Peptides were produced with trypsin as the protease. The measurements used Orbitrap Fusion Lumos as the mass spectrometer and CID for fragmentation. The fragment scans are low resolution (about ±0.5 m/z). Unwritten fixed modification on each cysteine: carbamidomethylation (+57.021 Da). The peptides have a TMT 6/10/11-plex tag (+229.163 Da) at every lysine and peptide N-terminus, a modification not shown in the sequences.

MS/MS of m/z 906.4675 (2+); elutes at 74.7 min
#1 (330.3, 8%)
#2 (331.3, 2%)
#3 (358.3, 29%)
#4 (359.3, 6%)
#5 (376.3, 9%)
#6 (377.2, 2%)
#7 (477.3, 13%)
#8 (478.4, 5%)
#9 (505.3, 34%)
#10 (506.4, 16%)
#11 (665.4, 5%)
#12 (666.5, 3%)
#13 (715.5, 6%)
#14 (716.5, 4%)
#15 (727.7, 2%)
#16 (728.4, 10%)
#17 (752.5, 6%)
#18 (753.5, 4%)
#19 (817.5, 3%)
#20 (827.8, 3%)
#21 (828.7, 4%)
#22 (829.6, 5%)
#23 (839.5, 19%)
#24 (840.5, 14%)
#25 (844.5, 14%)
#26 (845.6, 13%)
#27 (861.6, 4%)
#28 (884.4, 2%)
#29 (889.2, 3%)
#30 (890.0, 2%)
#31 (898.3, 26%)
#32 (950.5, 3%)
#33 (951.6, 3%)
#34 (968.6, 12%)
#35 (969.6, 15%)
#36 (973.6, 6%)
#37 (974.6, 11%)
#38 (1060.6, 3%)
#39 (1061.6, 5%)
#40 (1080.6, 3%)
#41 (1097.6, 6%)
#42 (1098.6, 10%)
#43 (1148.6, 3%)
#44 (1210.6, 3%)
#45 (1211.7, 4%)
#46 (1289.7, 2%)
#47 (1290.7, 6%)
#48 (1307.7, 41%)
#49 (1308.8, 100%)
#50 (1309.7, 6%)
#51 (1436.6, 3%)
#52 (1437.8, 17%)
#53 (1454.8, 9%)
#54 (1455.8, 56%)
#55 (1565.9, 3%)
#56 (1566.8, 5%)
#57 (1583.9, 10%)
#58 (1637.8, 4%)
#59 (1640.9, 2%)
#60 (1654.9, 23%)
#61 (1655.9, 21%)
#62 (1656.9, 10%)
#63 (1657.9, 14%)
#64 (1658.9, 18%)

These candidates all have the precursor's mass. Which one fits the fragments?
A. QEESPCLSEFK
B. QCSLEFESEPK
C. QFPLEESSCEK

C, QFPLEESSCEK. Looking at matched b and y ions, we get 7 for A, 6 for B and 17 for C.

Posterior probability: 0.99
Ions assigned: a1 = 330.3, b1 = 358.3, y1 = 376.3, y1 13C = 377.2, a2 = 477.3, y2 or b2 = 505.3, y3 = 665.4, y3 13C = 666.5, b4 = 715.5, y4 = 752.5, y5 = 839.5, b5 = 844.5, parent-NH3(2+) = 898.3, y6-H2O = 950.5, y6-NH3 = 951.6, y6 = 968.6, b6 = 973.6, b7 = 1060.6, y7-NH3 = 1080.6, y7 = 1097.6, y8 = 1210.6, y9 = 1307.7, b10 = 1436.6, y10-NH3 = 1437.8, y10 = 1454.8